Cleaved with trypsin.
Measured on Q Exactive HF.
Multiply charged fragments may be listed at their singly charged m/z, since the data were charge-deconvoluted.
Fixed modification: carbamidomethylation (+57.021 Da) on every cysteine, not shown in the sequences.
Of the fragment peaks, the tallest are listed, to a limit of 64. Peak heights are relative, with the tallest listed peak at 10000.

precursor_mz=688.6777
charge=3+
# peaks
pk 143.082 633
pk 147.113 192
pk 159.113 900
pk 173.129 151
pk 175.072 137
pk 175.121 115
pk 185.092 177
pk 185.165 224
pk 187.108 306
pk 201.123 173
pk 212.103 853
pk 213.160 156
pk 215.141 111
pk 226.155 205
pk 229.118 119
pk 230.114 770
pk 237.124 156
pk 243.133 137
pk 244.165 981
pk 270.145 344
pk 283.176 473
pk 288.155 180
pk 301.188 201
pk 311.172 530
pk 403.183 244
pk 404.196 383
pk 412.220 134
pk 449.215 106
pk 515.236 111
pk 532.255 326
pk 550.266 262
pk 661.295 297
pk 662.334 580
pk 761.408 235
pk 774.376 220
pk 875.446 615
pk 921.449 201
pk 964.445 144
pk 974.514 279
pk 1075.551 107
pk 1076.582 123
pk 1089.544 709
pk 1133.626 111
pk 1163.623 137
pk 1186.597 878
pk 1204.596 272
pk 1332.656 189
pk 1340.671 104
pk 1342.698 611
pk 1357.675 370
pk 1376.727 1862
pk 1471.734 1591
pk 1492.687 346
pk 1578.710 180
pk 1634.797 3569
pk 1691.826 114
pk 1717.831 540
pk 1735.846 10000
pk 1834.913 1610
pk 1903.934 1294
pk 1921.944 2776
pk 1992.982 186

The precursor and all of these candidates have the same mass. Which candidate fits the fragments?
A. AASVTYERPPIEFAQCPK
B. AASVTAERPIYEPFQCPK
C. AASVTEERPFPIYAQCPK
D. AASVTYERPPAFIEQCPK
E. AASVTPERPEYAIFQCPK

Candidate D, AASVTYERPPAFIEQCPK. A count of matched b and y ions gives 15 for A, 11 for B, 12 for C, 18 for D and 11 for E.

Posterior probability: 0.99
Annotated peaks: 143.082 is b2; 147.113 is y1; 159.113 is int. SV-CO; 173.129 is int. VT-CO; 187.108 is int. SV; 201.123 is int. VT; 212.103 is b3-H2O; 215.141 is int. IE-CO; 226.155 is y2-H2O; 230.114 is b3; 243.133 is int. IE; 244.165 is y2; 270.145 is int. SVT-H2O; 288.155 is int. SVT; 311.172 is b4-H2O; 404.196 is y3; 412.220 is b5-H2O; 449.215 is int. YER; 532.255 is y4; 550.266 is int. TYER; 661.295 is y5; 774.376 is y6; 921.449 is y7; 1089.544 is y9; 1186.597 is y10; 1342.698 is y11; 1471.734 is y12; 1634.797 is y13; 1717.831 is y14-H2O; 1735.846 is y14; 1834.913 is y15; 1903.934 is y16-H2O; 1921.944 is y16; 1992.982 is y17